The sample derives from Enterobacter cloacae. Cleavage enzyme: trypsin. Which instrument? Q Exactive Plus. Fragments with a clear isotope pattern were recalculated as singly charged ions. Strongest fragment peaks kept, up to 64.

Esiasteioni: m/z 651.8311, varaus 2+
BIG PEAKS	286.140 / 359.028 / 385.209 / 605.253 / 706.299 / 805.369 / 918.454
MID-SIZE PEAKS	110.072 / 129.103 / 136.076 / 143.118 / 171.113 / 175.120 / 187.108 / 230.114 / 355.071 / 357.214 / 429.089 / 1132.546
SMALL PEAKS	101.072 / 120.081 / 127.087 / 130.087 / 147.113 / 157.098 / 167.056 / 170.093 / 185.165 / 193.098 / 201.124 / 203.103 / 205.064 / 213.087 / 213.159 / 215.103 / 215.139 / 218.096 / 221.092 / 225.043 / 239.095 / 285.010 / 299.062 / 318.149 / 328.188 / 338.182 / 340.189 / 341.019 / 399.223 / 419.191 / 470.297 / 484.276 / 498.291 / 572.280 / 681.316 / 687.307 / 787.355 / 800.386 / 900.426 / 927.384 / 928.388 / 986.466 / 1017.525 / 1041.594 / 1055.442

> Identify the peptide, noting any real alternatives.
GIDVIVTGERDE (secure)

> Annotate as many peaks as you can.
143.118: a2; 171.113: b2; 185.165: VI-CO internal; 187.108: DV-CO internal; 201.124: VT internal; 213.159: VI internal; 215.103: DV internal; 286.140: b3; 328.188: IDV internal; 357.214: a4; 385.209: b4; 419.191: y3; 470.297: a5; 498.291: b5; 605.253: y5; 706.299: y6; 787.355: y7-H2O; 805.369: y7; 918.454: y8; 1017.525: y9; 1132.546: y10

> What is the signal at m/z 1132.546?
The peak at m/z 1132.546 is the ion y10, which here means the last 10 residues (DVIVTGERDE), charge 1+.

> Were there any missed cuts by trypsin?
Uncut after R10; total 1.